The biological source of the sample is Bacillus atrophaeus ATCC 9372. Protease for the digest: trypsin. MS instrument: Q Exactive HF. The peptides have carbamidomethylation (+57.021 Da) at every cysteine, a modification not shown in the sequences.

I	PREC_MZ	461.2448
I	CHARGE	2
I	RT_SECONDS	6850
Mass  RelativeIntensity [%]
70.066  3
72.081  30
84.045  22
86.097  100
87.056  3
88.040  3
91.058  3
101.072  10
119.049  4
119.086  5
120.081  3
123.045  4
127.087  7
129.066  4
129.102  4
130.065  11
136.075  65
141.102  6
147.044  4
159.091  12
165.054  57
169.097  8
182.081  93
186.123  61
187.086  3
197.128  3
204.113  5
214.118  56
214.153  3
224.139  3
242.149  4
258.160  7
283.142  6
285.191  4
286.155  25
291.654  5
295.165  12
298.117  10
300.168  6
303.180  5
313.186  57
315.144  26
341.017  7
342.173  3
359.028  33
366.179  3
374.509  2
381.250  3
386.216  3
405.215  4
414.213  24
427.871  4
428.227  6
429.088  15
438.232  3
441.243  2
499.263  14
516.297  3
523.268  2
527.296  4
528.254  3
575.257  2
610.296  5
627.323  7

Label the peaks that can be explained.
y1 +Y	182.081
y2 +L	295.165
b2 +NV	214.118
b3 +V	313.186
b4 +W	499.263
b5 +Q	627.323
y3-H2O	405.215
b5-NH3	610.296
a1	87.056
a2	186.123
a3	285.191
internal QL-CO	214.153
internal QL	242.149
internal VW-CO	258.160
internal VW	286.155
internal WQ	315.144
internal VWQ	414.213
internal WQL	428.227
internal VWQL	527.296
Imm-V	72.081
Imm-Q-NH3	84.045
Imm-L/I	86.097
Imm-Q	101.072
Imm-Y	136.075
Imm-W	159.091

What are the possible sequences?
{"NVVWQLY": "high"}

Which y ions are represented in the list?
y1 and y2.

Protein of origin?
superoxide dismutase (BATR1942_08335, A0ABM5LXD3), residues 275 to 281.

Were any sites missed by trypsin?
No site was missed.

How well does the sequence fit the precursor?
The m/z should be 461.2451 in theory, so the error is -0.6 ppm.